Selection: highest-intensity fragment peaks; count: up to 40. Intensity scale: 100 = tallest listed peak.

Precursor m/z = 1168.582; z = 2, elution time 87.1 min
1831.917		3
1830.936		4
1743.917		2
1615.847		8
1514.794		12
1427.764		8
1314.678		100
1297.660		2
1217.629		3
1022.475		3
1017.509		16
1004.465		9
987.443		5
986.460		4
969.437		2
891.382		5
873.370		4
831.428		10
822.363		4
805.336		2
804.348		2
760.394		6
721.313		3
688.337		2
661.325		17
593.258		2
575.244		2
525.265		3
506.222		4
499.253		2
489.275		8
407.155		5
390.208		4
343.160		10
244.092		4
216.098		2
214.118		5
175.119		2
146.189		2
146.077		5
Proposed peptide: VNEYSQTSIPSIWAVGDVTNR
Confidence: high
Mods: none
Chemical formula: C102H158N28O35
Monoisotopic mass: 2335.1444 Da
Explained intensity: 89%
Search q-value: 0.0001
Peak annotations:
  175.119 y1
  390.208 y3
  489.275 y4
  661.325 y6
  760.394 y7
  831.428 y8
  1017.509 y9
  1217.629 y11
  1314.678 y12
  1427.764 y13
  1514.794 y14
  1615.847 y15
  1743.917 y16
  1830.936 y17
  214.118 b2
  343.160 b3
  506.222 b4
  593.258 b5
  721.313 b6
  822.363 b7
  1022.475 b9
  1297.660 y12-NH3
  575.244 b5-H2O
  804.348 b7-H2O
  805.336 b7-NH3
  891.382 b8-H2O
  1004.465 b9-H2O
  216.098 int(SQ)
  244.092 int(NE)
  407.155 int(NEY)

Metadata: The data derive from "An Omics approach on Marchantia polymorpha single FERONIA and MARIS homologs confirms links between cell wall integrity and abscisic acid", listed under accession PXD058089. The sample is from Marchantia polymorpha. The sample: run type: fraction series; material: thallus with rhizoids; pooled conditions: Tak-1, Tak-2, Mpfer-1, Mpmri-1; extract: strong cation exchange fractionation; fraction: SCX fraction 5. The protease used was trypsin. The mass spectrometer used was Q Exactive Plus, with HCD as the fragmentation method.